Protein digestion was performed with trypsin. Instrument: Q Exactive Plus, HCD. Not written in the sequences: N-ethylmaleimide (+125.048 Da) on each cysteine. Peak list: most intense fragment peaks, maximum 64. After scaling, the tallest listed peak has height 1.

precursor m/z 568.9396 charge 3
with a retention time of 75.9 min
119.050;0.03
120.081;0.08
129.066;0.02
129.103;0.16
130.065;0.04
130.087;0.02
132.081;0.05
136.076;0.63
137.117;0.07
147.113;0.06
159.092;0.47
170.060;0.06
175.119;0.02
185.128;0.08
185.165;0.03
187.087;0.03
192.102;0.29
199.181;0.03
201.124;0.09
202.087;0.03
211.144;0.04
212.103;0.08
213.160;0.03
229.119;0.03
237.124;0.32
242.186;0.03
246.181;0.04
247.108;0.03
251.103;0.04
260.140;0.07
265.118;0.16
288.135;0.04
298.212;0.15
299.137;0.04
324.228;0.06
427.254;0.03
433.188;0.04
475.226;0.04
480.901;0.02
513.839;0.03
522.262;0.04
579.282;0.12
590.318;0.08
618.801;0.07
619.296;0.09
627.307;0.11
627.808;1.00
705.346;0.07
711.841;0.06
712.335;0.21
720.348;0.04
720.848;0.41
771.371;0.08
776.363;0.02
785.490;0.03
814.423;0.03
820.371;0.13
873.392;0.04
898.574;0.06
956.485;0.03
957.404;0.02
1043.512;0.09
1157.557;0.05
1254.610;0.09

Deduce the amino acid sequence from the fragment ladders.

The precursor is at m/z 568.9396, its charge is 3+, and its neutral mass is 1703.797 Da.

y series | from C-terminus | start H2O + H+ (19.018):
y1 185.128: +166.110 = R(+10.01)
y2 298.212: +113.084 = L/I
y3 427.254: +129.042 = E
y4 590.318: +163.064 = Y
y5 705.346: +115.028 = D
y6 820.371: +115.025 = D
y7 956.485: +136.114 = K(+8.01)
y8 1043.512: +87.027 = S
y9 1157.557: +114.045 = N
y10 1254.610: +97.053 = P
Gap between the last y ion and the whole peptide (MH+): 450.19 = a gap of unknown composition

Together the steps give {450.19}PNSK(+8.01)DDYELR(+10.01), with each open stretch written as its mass. L = Leu or Ile.

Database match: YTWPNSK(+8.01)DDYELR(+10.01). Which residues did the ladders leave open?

Gap 450.19 -> YTW (450.190)
Total: 1703.791 Da calculated, 1703.797 Da from the precursor.

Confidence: secure, 99%
Explained peaks: y10 2+ at 627.81; imm Y at 136.08; imm W at 159.09; y11 2+ at 720.85; a2 at 237.12; y11-NH3 2+ at 712.34; b2 at 265.12; y2 at 298.21; y6 at 820.37; y9 2+ at 579.28; y8 at 1043.51; y10-NH3 2+ at 619.30; y10 at 1254.61; y12 2+ at 771.37; y4 at 590.32; y1 at 185.13; internal PN at 212.10; y5 at 705.35; internal TW-CO at 260.14; y10-H2O 2+ at 618.80; y11-H2O 2+ at 711.84; y9 at 1157.56; internal TW at 288.14; b3-H2O at 433.19; internal PNS at 299.14; y8 2+ at 522.26; y3 at 427.25; b2-H2O at 247.11; y7 at 956.49; y11 3+ at 480.90